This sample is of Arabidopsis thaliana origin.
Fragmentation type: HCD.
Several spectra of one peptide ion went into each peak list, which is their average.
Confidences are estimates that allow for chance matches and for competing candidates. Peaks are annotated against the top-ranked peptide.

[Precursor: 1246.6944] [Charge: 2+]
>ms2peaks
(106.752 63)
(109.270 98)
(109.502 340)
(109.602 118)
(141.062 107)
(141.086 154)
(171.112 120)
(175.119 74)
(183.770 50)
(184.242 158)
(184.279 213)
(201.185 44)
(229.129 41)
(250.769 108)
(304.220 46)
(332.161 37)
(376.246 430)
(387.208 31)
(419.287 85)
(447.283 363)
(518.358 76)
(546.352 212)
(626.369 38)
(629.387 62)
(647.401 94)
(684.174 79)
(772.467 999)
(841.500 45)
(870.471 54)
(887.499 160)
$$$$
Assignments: y1 +R = 175.119 | y8 = 772.467 | y9 +N[Deamidated] = 887.499 | b1 +[iTRAQ8plex]-A = 376.246 | b2 +A = 447.283 | b3 +V = 546.352 | b4 +T = 647.401 | y2-17 = 229.129 | y9-17 = 870.471 | b4-18 = 629.387 | a2 = 419.287 | a3 = 518.358 | AV internal = 171.112 | PAY internal = 332.161 | PAFA internal = 387.208
Peptide: [iTRAQ8plex]-AAVTPAFAPAYAGIN[Deamidated]GLGVSLAR
Assignment confidence: 90%
Elemental formula: C107[13C]7H182N29[15N]O32 | Calculated mass: 2491.3742 Da | Explained intensity: 63% | Cleavages seen: 7 of 22 | From protein: Germin-like protein subfamily 3 member 3 (GER3, P94072) | Position in protein: 69-91 | Taxon: Arabidopsis thaliana